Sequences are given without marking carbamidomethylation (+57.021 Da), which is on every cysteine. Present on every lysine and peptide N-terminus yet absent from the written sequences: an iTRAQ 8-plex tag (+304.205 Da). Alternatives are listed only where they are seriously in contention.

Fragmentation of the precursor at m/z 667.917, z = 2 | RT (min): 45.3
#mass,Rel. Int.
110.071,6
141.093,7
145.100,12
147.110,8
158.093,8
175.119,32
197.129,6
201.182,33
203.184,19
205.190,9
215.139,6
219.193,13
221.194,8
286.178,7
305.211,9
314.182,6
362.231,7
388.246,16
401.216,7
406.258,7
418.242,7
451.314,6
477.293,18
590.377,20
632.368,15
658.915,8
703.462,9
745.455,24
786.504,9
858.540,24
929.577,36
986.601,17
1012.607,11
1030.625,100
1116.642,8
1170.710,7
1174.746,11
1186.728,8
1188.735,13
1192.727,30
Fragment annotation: 158.093 -> y1-NH3; 175.119 -> y1; 197.129 -> int LT-H2O; 215.139 -> int LT; 305.211 -> cleaved tag; 314.182 -> y3-NH3; 401.216 -> y4-NH3; 406.258 -> b1; 418.242 -> y4; 477.293 -> b2; 590.377 -> b3; 632.368 -> y6; 658.915 -> p-H2O++; 703.462 -> b4; 745.455 -> y7; 786.504 -> b5-H2O; 858.540 -> y8; 929.577 -> y9; 986.601 -> b7-H2O
Rank 1: TAILTISGVR
P(correct): 0.99
Chemical formula: C52[13C]7H107N16[15N]O17; Monoisotopic mass: 1333.8236 Da; Share of listed intensity explained: 44%; Cleavages seen: 6 of 9; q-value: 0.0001; Stretches of unproven order: T5-I6, S7-V9

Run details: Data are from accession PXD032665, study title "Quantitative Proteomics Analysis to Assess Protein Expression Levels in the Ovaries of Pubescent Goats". The sample was prepared from Capra hircus. Experimental condition: strain: Anhui white goat; material: ovary; itraq mix: prepubertal and pubertal ovaries. Digestion was done with trypsin. Source instrument: Q Exactive HF.